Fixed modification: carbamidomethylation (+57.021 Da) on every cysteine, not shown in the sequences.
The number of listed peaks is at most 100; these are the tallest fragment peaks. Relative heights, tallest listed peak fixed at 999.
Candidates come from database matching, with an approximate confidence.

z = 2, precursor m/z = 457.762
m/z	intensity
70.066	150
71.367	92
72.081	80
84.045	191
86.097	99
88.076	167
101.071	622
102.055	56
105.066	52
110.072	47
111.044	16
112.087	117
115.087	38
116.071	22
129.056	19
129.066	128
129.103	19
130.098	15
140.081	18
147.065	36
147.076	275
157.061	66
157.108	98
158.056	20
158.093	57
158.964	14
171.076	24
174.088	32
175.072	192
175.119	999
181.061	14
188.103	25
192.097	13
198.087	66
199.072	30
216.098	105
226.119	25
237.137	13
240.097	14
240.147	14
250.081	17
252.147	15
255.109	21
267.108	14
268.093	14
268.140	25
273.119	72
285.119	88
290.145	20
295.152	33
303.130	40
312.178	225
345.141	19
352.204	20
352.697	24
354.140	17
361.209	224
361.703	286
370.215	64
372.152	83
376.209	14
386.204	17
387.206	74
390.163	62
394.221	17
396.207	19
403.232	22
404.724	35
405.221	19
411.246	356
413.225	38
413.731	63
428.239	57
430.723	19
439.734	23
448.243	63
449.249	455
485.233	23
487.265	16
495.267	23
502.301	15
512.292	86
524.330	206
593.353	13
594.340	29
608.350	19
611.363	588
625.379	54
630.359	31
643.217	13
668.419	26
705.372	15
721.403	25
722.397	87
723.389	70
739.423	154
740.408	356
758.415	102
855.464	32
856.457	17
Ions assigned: no assignments
Sequence: not identified
Neutral mass: 913.509 Da

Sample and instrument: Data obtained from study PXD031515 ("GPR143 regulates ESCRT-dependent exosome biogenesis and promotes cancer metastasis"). Sample: Homo sapiens. The study asks how the atypical GPCR GPR143 controls ESCRT-dependent exosome biogenesis and exosome cargo in cancer cells. Proteins from either purified exosomes or GPR143-FLAG immunoprecipitates were separated by SDS gel, sliced and analysed by LC-MS/MS. The runs appear to compare GPR143-overexpressing samples (O) with vector controls (V), two samples each cut into nine gel slices. Which instrument? Q Exactive.